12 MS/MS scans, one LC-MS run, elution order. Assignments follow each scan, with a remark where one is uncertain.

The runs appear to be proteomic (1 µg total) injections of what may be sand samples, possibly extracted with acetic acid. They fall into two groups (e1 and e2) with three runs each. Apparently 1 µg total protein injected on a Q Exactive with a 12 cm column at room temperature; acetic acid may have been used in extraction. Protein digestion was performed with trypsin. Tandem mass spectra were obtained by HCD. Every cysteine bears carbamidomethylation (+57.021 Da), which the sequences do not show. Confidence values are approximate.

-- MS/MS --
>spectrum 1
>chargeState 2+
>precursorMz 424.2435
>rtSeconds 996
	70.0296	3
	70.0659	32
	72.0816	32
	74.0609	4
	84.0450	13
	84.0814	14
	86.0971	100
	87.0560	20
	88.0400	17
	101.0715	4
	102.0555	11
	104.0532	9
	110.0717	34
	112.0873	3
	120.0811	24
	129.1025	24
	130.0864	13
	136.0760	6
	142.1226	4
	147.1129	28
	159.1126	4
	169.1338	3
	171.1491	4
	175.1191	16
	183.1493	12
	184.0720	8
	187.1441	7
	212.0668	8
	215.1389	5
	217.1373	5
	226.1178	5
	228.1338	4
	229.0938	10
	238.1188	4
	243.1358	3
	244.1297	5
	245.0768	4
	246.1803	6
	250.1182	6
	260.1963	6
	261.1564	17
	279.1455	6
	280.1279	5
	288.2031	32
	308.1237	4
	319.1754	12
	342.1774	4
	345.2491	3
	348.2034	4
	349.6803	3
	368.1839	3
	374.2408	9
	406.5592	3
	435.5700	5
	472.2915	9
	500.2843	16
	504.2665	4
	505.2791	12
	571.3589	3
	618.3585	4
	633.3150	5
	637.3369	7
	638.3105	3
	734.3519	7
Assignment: PIHPDIR
Estimated confidence: 0.80
Other contenders: something else, 0.20
Peak annotations:
- immonium P, 70.0659
- immonium L/I, 86.0971
- immonium D, 88.0400
- immonium H, 110.0717
- immonium R-NH3, 112.0873
- y1, 175.1191
- a2, 183.1493
- y2, 288.2031
- y5(2+), 319.1754
- b3, 348.2034
- y4, 500.2843
- y5, 637.3369

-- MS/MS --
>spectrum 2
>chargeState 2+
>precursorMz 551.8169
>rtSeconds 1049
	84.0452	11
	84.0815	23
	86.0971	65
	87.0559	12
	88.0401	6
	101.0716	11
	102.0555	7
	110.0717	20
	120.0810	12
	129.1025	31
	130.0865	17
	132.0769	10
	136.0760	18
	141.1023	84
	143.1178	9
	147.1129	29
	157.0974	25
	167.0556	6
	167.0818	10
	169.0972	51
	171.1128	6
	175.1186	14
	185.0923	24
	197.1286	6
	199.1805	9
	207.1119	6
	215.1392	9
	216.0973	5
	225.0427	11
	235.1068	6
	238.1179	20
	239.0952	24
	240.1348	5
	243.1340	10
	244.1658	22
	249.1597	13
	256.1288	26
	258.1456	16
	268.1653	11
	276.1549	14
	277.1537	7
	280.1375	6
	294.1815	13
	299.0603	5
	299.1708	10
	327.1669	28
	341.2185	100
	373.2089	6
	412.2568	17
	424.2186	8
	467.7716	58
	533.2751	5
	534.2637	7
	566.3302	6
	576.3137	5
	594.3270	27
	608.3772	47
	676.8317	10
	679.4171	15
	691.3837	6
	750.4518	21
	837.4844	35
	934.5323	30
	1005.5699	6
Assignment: PAPSAAPVAPPK
Estimated confidence: 0.99
Peak annotations:
- immonium K-NH3, 84.0815
- y1-H2O, 129.1025
- y1-NH3, 130.0865
- a2, 141.1023
- internal VA-CO, 143.1178
- y1, 147.1129
- internal PS-CO, 157.0974
- internal PS-H2O, 167.0818
- b2, 169.0972
- internal VA, 171.1128
- internal PS, 185.0923
- internal PV, 197.1286
- internal APS-H2O, 238.1179
- internal AAP, 240.1348
- y2, 244.1658
- internal APS, 256.1288
- internal APV, 268.1653
- internal APSA, 327.1669
- y3, 341.2185
- y4, 412.2568
- b5, 424.2186
- y10(2+), 467.7716
- y6, 608.3772
- y7, 679.4171
- b8, 691.3837
- y8, 750.4518
- y9, 837.4844
- y10, 934.5323
- y11, 1005.5699

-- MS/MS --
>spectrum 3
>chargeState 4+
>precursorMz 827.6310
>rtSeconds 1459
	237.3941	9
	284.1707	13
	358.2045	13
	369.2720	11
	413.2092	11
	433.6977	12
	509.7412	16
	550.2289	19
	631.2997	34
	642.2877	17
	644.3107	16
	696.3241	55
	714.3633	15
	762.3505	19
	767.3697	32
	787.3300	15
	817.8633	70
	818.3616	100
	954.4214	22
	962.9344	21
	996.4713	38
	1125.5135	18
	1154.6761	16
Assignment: SAPATSEDHKEDVAQATSEQVETQAPADEHK selected as M+1
Estimated confidence: 0.55
Other contenders: something else, 0.45
Peak annotations:
- y2, 284.1707
- y3, 413.2092
- y6, 696.3241
- y7, 767.3697
- y9, 996.4713
- y10, 1125.5135

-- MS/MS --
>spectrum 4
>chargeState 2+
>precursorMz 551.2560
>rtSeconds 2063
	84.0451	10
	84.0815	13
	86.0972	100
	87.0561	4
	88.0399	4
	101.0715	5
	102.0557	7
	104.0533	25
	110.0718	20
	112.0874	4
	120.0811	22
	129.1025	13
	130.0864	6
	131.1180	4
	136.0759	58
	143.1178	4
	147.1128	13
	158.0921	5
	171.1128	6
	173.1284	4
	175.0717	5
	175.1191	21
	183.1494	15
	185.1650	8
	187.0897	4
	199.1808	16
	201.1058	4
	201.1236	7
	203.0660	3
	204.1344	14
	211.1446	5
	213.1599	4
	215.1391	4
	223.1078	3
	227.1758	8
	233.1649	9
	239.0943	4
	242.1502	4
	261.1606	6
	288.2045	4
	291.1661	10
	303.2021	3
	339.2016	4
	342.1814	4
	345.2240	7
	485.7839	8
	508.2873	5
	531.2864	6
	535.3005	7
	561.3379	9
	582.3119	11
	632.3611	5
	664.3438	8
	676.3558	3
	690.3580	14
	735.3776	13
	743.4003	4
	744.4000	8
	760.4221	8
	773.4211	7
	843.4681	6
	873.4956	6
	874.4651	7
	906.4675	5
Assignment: DSYAEFVNR selected as M+1
Estimated confidence: 0.80
Other contenders: something else, 0.20
Peak annotations:
- immonium E-H2O, 84.0451
- immonium N, 87.0561
- a1, 88.0399
- immonium E, 102.0557
- immonium R-NH3, 112.0874
- immonium F, 120.0811
- immonium Y, 136.0759
- y1-NH3, 158.0921
- a2, 175.0717
- y1, 175.1191
- b2, 203.0660
- y4, 535.3005
- y5, 664.3438
- y6, 735.3776

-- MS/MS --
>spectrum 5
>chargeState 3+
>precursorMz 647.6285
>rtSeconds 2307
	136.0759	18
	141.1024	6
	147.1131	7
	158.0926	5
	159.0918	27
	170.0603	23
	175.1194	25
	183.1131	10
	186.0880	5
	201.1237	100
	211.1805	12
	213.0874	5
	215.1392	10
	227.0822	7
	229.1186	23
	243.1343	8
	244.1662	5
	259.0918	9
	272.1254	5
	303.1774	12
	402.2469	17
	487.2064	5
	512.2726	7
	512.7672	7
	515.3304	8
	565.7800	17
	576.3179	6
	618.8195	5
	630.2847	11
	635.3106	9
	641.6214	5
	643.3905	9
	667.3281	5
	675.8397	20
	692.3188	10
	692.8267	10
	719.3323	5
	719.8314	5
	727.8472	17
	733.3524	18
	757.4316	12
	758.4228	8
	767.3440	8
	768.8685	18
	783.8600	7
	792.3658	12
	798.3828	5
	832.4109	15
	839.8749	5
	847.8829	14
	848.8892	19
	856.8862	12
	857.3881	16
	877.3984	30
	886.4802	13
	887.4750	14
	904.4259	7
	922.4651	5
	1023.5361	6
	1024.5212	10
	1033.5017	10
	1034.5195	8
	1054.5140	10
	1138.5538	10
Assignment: DLEEANMN(deam)HENQLGGLR
Estimated confidence: 0.85
Other contenders: DLEEAN(deam)MNHENQLGGLR, 0.05
Positional isomers that this scan does not fully resolve.
Peak annotations (first sequence):
- y1-NH3, 158.0926
- y1, 175.1194
- internal AN, 186.0880
- a2, 201.1237
- internal LE-CO, 215.1392
- b2, 229.1186
- internal LE, 243.1343
- internal EE, 259.0918
- y4, 402.2469
- b4, 487.2064
- y9(2+), 512.2726
- y5, 515.3304
- y11(2+), 635.3106
- parent-H2O(3+), 641.6214
- y6, 643.3905
- y12(2+), 692.3188
- y12(2+) iso1, 692.8267
- y13-NH3(2+), 719.3323
- y13-NH3(2+) iso1, 719.8314
- y13(2+), 727.8472
- y7, 757.4316
- y14-NH3(2+), 783.8600
- y14(2+), 792.3658
- y15-H2O(2+), 847.8829
- y15(2+), 856.8862
- y15(2+) iso1, 857.3881
- y8, 886.4802
- y16-H2O(2+), 904.4259
- y9, 1023.5361
- y10, 1138.5538

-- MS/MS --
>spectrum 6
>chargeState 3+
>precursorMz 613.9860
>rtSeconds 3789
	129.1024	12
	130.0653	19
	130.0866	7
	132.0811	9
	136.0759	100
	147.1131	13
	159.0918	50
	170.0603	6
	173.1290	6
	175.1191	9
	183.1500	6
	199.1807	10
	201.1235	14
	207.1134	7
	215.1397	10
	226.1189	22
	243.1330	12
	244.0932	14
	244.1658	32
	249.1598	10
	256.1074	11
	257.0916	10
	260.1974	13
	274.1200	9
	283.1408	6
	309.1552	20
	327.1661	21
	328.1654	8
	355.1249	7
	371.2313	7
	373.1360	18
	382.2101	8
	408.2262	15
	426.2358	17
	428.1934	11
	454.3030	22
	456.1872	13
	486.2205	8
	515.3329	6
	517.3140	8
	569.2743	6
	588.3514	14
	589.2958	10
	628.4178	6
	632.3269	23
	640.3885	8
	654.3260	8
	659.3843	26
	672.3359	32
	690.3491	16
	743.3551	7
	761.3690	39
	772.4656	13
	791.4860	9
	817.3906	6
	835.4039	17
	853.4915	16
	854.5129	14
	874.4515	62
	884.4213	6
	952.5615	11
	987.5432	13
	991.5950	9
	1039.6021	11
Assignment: PQTVYTYILENEELK
Estimated confidence: 0.99
Peak annotations:
- y1-H2O, 129.1024
- y1-NH3, 130.0866
- immonium Y, 136.0759
- y1, 147.1131
- internal TV-CO, 173.1290
- internal TV, 201.1235
- internal LE-CO, 215.1397
- b2, 226.1189
- internal LE, 243.1330
- internal EN, 244.0932
- y2, 260.1974
- b3-H2O, 309.1552
- b3, 327.1661
- internal ENE-H2O, 355.1249
- y3-H2O, 371.2313
- internal ENE, 373.1360
- b4-H2O, 408.2262
- b4, 426.2358
- internal LENE, 486.2205
- b5, 589.2958
- y5, 632.3269
- b6-H2O, 672.3359
- b6, 690.3491
- y6-H2O, 743.3551
- y6, 761.3690
- b7-H2O, 835.4039
- y7, 874.4515
- y8, 987.5432

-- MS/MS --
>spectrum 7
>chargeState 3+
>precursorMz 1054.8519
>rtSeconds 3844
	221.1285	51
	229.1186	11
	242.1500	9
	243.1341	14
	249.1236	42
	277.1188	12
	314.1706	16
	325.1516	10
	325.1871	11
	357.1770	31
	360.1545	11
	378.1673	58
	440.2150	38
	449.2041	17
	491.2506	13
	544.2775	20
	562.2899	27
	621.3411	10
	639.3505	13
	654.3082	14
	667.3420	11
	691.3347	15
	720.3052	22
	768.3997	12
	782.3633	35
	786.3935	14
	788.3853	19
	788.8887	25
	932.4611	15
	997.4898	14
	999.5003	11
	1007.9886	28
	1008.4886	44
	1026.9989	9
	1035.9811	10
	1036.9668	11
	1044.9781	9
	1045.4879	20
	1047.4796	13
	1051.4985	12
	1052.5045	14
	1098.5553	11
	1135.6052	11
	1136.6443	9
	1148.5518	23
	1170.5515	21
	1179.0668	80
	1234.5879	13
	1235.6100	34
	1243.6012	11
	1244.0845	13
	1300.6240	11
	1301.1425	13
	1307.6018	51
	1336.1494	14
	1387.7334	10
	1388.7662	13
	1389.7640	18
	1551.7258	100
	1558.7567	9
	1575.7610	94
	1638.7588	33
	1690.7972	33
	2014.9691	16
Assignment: TFEIALEPASSPNIDPNEHTTQFMTITR selected as M+2
Estimated confidence: 0.99
Peak annotations:
- a2, 221.1285
- internal ID, 229.1186
- internal EI, 243.1341
- b2, 249.1236
- internal FE, 277.1188
- internal EIA, 314.1706
- internal PNI, 325.1871
- b3-H2O, 360.1545
- b3, 378.1673
- internal PNID, 440.2150
- b4, 491.2506
- b5-H2O, 544.2775
- b5, 562.2899
- y5, 621.3411
- y6, 768.3997
- y13(2+), 788.3853
- y13(2+) iso1, 788.8887
- y17(2+), 1007.9886
- y17(2+) iso1, 1008.4886
- y18(2+), 1051.4985
- y9, 1098.5553
- y21-NH3(2+), 1170.5515
- y21(2+), 1179.0668
- y22-H2O(2+), 1234.5879
- y10, 1235.6100
- y13, 1575.7610
- y14, 1690.7972
- y17, 2014.9691

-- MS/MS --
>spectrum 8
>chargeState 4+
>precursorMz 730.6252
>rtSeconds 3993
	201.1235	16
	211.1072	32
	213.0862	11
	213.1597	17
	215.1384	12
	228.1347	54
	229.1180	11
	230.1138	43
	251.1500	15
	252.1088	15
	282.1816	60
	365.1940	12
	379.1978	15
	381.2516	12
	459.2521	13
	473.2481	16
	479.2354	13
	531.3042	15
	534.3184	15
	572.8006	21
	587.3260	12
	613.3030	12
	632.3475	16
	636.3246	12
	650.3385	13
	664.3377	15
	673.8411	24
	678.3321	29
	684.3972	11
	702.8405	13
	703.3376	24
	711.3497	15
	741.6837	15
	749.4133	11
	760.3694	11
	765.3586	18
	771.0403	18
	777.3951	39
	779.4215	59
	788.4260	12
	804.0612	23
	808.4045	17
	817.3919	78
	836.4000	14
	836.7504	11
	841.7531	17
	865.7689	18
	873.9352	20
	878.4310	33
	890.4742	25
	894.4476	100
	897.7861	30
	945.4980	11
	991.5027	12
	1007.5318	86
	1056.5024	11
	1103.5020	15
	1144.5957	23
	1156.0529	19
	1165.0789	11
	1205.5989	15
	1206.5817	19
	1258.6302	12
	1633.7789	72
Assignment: LNPAIVAQNNHLPDYNHLDFTWGLR selected as M+1
Estimated confidence: 0.98
Peak annotations:
- internal LD-CO, 201.1235
- b2-NH3, 211.1072
- internal PD, 213.0862
- internal IV, 213.1597
- b2, 228.1347
- internal LD, 229.1180
- internal HL, 251.1500
- internal NH, 252.1088
- internal PAI, 282.1816
- internal NHL, 365.1940
- b4-NH3, 379.1978
- internal PAIV, 381.2516
- internal NNHL, 479.2354
- y4, 531.3042
- y9(2+), 572.8006
- y5, 632.3475
- y11-NH3(2+), 702.8405
- y11-NH3(2+) iso1, 703.3376
- y11(2+), 711.3497
- y19(3+), 771.0403
- y6, 779.4215
- y20(3+), 804.0612
- y13(2+), 817.3919
- y21(3+), 841.7531
- y14(2+), 873.9352
- y7, 894.4476
- y23(3+), 897.7861
- y8, 1007.5318
- y17(2+), 1056.5024
- y9, 1144.5957
- y19(2+), 1156.0529
- y20(2+), 1205.5989
- y10, 1258.6302
- y13, 1633.7789

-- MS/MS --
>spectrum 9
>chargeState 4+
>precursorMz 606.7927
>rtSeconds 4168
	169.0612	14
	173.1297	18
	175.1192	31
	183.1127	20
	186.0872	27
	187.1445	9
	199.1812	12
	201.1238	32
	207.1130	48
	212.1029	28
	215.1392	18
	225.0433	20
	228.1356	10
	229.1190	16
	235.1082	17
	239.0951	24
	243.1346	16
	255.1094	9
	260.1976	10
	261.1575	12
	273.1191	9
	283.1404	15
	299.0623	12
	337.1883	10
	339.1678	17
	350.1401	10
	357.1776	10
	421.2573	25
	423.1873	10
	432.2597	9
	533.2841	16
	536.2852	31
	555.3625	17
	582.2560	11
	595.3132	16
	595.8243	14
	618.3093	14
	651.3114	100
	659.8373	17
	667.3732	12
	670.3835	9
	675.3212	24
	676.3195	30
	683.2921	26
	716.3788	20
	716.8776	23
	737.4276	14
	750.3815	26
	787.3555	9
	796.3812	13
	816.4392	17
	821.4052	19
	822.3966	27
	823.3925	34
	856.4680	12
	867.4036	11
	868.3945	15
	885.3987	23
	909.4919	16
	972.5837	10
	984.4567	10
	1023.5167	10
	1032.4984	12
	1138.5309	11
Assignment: AYDGVGDFVHETVPNAVDDFVR selected as M+2
Estimated confidence: 0.90
Peak annotations:
- y1, 175.1192
- a2, 207.1130
- b2, 235.1082
- internal PNA, 283.1404
- b3, 350.1401
- y3, 421.2573
- y4, 536.2852
- y5, 651.3114
- y6, 750.3815

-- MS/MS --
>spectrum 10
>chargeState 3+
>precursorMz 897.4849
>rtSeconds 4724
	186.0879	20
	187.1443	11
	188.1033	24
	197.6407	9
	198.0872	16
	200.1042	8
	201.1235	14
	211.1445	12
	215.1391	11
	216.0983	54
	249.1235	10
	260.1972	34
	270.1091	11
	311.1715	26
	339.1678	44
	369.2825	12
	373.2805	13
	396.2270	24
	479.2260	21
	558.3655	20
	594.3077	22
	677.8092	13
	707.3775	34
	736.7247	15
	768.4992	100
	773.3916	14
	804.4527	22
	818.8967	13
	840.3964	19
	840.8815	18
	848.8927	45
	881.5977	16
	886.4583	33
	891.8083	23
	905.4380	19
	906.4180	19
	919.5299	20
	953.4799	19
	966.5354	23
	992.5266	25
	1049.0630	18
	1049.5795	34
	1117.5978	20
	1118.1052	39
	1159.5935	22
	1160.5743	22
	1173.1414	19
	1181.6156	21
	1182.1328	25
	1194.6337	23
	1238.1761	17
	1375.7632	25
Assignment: NTIQHILVHMENEDILPLGQILK plus a sodium ion in place of a proton (+21.982 Da), site not determined
Estimated confidence: 0.90
Peak annotations:
- internal GQ, 186.0879
- y3(2+), 187.1443
- a2, 188.1033
- b2-H2O, 198.0872
- internal LP, 211.1445
- internal TI, 215.1391
- b2, 216.0983
- y2, 260.1972
- b3-H2O, 311.1715
- y3, 373.2805
- internal PLGQ, 396.2270
- y5, 558.3655
- b5, 594.3077
- b6, 707.3775
- y7, 768.4992
- b14(2+), 848.8927
- y8, 881.5977
- y15(2+), 886.4583
- parent-NH3(3+), 891.8083
- b15(2+), 905.4380
- b8, 919.5299
- y17(2+), 992.5266
- y18(2+), 1049.0630
- y19(2+), 1117.5978
- y19(2+) iso1, 1118.1052
- b20(2+), 1159.5935
- y20-NH3(2+), 1173.1414
- y20(2+), 1181.6156
- y21(2+), 1238.1761

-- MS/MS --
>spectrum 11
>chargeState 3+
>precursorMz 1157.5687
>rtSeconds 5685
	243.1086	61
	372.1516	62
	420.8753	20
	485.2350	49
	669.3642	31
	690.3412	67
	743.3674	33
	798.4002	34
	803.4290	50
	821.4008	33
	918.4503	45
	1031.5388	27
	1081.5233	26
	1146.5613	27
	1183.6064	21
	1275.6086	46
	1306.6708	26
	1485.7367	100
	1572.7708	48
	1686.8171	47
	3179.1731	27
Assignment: NQEILAELSNAEQ(deam)TLQNSPLEDLDISAELDR selected as M+1
Estimated confidence: 0.30
Other contenders: NQEILAELSNAEQTLQNSPLEDLDISAELDR selected as M+2, 0.20; NQEILAELSN(deam)AEQTLQNSPLEDLDISAELDR selected as M+1, 0.20; NQEILAELSNAEQTLQ(deam)NSPLEDLDISAELDR selected as M+1, 0.10; something else, 0.20
A deamidated peptide is hard to tell from a heavier isotope of the unmodified one.
Peak annotations (first sequence):
- b2, 243.1086
- b3, 372.1516
- b4, 485.2350
- b6, 669.3642
- y6, 690.3412
- y13(2+), 743.3674
- b7, 798.4002
- y7, 803.4290
- y8, 918.4503
- y9, 1031.5388
- y10, 1146.5613
- b11, 1183.6064
- y11, 1275.6086
- y13, 1485.7367
- y14, 1572.7708
- y15, 1686.8171

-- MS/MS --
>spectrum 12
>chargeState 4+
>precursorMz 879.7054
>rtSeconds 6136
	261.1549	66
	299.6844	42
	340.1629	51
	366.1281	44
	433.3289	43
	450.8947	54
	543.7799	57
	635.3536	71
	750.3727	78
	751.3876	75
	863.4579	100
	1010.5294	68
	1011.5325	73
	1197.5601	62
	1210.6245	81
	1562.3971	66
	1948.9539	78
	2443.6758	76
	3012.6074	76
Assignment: NATAFLVANSVNTSDYPLVAGQASIFLDGAFVNK selected as M+1
Estimated confidence: 0.55
Other contenders: something else, 0.45
Peak annotations:
- y2, 261.1549
- b4-H2O, 340.1629
- internal SDY, 366.1281
- y6, 635.3536
- y7, 750.3727
- y8, 863.4579
- y9, 1010.5294
- y9 iso1, 1011.5325
- y11, 1210.6245